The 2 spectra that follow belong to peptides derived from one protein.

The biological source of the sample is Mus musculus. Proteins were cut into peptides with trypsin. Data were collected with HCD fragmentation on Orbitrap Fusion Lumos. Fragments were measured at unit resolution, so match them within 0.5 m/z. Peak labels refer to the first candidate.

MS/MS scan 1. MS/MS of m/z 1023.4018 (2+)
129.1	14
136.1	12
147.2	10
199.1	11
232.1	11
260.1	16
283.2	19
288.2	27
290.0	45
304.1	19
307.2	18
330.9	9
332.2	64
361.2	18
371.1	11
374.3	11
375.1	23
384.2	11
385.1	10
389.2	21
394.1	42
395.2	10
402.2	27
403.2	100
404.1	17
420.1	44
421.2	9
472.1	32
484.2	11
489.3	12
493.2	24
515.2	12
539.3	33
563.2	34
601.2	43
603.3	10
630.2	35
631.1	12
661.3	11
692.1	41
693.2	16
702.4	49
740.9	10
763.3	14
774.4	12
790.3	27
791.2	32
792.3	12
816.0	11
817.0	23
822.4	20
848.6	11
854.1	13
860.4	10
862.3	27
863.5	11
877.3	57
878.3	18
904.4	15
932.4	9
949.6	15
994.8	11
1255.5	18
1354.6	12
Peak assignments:
m/z 147.2: y1+ +K
m/z 307.2: y2+ +C[Carbamidomethyl]
m/z 394.1: y3+ +S
m/z 493.2: y4+ +V
m/z 630.2: y5+ +H
m/z 790.3: y6+ +C[Carbamidomethyl]
m/z 877.3: y7+ +S
m/z 1255.5: y10+ +C[Carbamidomethyl]AF
m/z 1354.6: y11+ +V
m/z 822.4: y13++ +C[Carbamidomethyl]E
m/z 332.2: b3+ +[Gln->pyro-Glu]-QGY
m/z 403.2: b4+ +A
m/z 563.2: b5+ +C[Carbamidomethyl]
m/z 692.1: b6+ +E
m/z 791.2: b7+ +V
m/z 129.1: y1-H2O+
m/z 290.0: y2-NH3+
m/z 539.3: y9-H2O++
m/z 304.1: a3+
m/z 375.1: a4+
m/z 763.3: a7+
m/z 136.1: immonium Y
m/z 395.2: y3+ isotope
m/z 404.1: b4+ isotope
m/z 631.1: y5+ isotope
m/z 693.2: b6+ isotope
m/z 792.3: b7+ isotope
m/z 878.3: y7+ isotope
Top candidate: [Gln->pyro-Glu]-QGYAC[Carbamidomethyl]EVC[Carbamidomethyl]AFSC[Carbamidomethyl]HVSC[Carbamidomethyl]K
Est. probability: 99%

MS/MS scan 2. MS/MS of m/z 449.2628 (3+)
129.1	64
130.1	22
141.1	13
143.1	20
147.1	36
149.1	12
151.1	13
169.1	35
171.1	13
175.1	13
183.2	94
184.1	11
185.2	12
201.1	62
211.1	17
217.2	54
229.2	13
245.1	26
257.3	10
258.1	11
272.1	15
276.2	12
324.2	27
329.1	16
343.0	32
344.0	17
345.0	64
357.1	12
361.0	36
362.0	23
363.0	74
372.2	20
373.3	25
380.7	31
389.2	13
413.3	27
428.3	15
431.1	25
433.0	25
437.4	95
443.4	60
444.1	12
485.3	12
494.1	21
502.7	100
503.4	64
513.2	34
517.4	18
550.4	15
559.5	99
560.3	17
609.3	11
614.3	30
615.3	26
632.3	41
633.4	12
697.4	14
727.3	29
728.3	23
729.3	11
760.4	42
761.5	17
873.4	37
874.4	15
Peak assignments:
m/z 147.1: y1+ +K
m/z 276.2: y2+ +E
m/z 389.2: y3+ +L
m/z 517.4: y4+ +K
m/z 632.3: y5+ +D
m/z 760.4: y6+ +K
m/z 380.7: y6++
m/z 873.4: y7+ +L
m/z 437.4: y7++
m/z 502.7: y8++ +M
m/z 559.5: y9++ +L
m/z 609.3: y10++ +V
m/z 229.2: b2+ +EV
m/z 129.1: y1-H2O+
m/z 258.1: y2-H2O+
m/z 211.1: b2-H2O+
m/z 324.2: b3-H2O+
m/z 201.1: a2+
m/z 443.4: parent-H2O+++
m/z 633.4: y5+ isotope
m/z 761.5: y6+ isotope
m/z 874.4: y7+ isotope
Top candidate: EVLMLKDKLEK
Est. probability: 99%

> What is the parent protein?
Serine/threonine-protein kinase MRCK beta (Cdc42bpb, Q7TT50).